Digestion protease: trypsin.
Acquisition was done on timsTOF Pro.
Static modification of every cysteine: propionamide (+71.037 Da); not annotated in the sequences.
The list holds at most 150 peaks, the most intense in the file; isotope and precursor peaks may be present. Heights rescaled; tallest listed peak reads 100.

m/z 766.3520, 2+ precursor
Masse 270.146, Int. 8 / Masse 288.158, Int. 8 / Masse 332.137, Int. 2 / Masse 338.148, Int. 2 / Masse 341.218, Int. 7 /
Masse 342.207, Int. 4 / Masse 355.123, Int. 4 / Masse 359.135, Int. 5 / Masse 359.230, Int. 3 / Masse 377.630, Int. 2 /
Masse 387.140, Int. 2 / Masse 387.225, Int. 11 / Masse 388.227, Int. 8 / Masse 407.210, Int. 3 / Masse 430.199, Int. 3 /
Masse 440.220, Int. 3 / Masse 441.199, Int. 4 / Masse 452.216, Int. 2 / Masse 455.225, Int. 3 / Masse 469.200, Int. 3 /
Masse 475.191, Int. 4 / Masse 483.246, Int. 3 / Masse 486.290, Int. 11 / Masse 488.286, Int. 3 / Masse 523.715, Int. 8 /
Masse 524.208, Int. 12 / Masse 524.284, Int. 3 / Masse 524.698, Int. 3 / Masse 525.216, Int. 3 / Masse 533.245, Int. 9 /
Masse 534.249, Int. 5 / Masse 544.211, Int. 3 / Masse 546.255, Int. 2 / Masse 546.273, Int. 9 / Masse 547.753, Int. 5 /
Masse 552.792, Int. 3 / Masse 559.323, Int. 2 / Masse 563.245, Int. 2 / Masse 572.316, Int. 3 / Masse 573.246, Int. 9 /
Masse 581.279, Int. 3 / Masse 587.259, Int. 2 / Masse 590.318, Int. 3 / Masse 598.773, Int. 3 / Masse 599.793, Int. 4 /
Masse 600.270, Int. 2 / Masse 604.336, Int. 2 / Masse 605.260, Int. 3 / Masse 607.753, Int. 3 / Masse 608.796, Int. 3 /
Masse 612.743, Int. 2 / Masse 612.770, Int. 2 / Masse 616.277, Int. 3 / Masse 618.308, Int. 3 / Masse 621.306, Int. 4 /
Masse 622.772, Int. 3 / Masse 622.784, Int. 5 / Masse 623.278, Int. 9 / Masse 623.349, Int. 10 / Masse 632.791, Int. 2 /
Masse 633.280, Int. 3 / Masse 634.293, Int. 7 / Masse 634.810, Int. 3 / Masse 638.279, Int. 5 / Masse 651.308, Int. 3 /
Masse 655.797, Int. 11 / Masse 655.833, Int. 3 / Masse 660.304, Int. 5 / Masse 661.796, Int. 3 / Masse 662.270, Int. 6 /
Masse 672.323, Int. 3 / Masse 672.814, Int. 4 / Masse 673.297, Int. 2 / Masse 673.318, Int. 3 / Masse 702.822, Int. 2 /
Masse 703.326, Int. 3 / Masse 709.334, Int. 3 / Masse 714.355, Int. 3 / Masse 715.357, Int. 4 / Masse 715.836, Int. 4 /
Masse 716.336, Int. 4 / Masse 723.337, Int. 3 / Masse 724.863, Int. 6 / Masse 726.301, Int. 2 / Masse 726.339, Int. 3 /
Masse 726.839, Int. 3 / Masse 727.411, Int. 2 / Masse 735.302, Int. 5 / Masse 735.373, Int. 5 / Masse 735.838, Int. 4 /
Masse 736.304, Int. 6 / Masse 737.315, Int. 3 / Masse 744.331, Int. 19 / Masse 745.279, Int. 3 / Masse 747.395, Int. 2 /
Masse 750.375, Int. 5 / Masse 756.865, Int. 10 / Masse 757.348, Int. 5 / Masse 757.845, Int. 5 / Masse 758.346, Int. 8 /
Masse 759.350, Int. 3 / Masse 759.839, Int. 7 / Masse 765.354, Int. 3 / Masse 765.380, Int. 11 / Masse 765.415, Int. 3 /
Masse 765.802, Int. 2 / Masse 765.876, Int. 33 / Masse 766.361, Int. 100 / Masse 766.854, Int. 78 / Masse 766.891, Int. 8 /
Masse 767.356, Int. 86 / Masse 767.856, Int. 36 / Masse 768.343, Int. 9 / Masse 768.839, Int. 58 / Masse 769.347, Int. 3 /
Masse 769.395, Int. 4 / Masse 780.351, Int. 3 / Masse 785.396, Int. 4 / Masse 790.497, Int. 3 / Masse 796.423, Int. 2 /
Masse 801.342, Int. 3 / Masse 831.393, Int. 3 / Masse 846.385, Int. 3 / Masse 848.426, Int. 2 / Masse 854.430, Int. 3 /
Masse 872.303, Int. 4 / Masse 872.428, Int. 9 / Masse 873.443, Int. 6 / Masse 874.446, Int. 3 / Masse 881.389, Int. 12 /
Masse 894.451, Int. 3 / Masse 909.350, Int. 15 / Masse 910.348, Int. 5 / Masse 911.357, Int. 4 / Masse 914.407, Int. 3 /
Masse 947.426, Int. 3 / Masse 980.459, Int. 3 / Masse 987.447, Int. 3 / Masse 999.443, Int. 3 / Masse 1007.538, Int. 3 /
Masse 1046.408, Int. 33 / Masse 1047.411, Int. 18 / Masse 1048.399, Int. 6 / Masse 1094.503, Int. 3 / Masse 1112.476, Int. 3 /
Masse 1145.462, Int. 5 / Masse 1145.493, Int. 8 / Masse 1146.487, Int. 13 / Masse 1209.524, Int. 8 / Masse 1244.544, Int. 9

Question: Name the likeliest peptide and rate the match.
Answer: TSVVVHCSDGWDR (confidence 99%)

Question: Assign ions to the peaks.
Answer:
y4	533.245
y6	735.302
y7	909.350
y8	1046.408
y8^2	523.715
y9	1145.493
y9^2	573.246
y10	1244.544
y10^2	622.772
y11^2	672.323
y12^2	715.836
b3	288.158
b4	387.225
b5	486.290
b6	623.349
b9	999.443
b3-18	270.146
b11-18^2	612.770
a4	359.230
precursor-18^2	757.348
precursor-17^2	757.845
int. DGW	359.135
y4+i	534.249
y12^2+i	716.336
precursor-17^2+i	758.346
y7+i	910.348
y7+2i	911.357
y8+i	1047.411

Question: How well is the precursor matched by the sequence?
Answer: The error is +0.6 ppm, given a calculated m/z of 766.3515.

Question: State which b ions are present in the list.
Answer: b3, b4, b5, b6 and b9.

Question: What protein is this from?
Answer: Phosphatidylinositol-3-phosphate phosphatase MTMR1 (MTMR1, Q13613), residues 432 to 444; the same sequence is also encoded elsewhere (other genes: 1).